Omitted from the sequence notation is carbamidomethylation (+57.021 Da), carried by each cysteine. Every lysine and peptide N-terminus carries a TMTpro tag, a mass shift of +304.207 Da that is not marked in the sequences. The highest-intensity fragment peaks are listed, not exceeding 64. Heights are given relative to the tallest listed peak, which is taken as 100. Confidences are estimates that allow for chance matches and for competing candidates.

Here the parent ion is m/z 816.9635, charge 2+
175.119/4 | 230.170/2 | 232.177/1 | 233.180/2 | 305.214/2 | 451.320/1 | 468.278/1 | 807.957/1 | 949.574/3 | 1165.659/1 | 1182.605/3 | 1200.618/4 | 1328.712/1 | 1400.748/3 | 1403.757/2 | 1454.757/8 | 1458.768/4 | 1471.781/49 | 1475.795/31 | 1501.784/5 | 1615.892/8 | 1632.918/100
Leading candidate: YSENRVEK
Match confidence: 90%
Modifications: only the fixed ones; Formula: C59[13C]14H119N15[15N]4O22; Calculated monoisotopic mass: 1631.9128 Da; Mass error: -0.2 ppm; Explained intensity: 48%; Cleavages seen: 3 of 7; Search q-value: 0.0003; Protein: Parkinson disease protein 7 homolog (PARK7, A0A9F5MPH5); Protein positions: 191-198; Precursor neutral mass: 1631.912 Da; Residues whose order the peaks leave open: S2-E3, N4-E7
Fragment matches: 305.214 (whole tag), 451.320 (y1), 468.278 (b1), 807.957 (prec-H2O^2), 949.574 (y5), 1165.659 (y7), 1182.605 (b7), 1632.918 (prec)

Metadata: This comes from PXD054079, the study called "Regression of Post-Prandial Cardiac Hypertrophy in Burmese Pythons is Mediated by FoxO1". The sample was prepared from Python bivittatus. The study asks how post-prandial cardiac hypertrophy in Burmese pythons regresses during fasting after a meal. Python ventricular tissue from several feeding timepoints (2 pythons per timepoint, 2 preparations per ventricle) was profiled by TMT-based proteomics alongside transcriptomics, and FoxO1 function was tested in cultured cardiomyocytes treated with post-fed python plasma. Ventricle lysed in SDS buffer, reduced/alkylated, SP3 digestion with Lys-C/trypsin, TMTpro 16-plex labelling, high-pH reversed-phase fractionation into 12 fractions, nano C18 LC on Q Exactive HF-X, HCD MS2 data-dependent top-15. Sample details: material: heart ventricle tissue; mixed: pooled feeding timepoints (TMT multiplex). The sample was digested using trypsin. Spectra were acquired on Q Exactive HF-X. Fragment m/z values are singly charged equivalents where a charge could be assigned, and as recorded otherwise.